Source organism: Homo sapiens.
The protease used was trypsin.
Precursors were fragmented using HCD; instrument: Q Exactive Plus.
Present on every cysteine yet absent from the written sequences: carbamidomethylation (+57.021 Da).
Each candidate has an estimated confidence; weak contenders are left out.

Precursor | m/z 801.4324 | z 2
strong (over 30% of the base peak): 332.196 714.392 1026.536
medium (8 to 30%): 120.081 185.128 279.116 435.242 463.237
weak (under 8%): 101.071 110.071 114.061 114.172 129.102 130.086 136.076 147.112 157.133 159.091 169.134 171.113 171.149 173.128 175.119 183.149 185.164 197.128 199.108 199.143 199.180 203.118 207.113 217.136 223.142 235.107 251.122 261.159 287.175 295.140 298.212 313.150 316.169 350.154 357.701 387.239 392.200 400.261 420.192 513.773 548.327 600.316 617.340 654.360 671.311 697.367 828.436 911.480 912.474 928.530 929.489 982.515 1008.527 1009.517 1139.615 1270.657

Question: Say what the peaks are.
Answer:
y1 +R	175.119
y5	617.340
y6 +P	714.392
y7 +N	828.436
y8 +T	929.489
y9 +P	1026.536
y9^2	513.773
y10 +I	1139.615
y11 +M	1270.657
b2 +AI	185.128
b3 +F	332.196
b4 +M	463.237
y5-17	600.316
y6-17	697.367
y8-18	911.480
y9-18	1008.527
y9-17	1009.517
a2	157.133
a4	435.242
internal PT-28	171.113
internal PT	199.108
internal FM-28	251.122
internal IF	261.159
internal FM	279.116
internal PTN-18	295.140
internal PTN	313.150
internal IFM	392.200
imm(F)	120.081

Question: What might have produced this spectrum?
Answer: AIFMIPTNPPPTFR
Probability: 99%
Alternative assignments: nothing close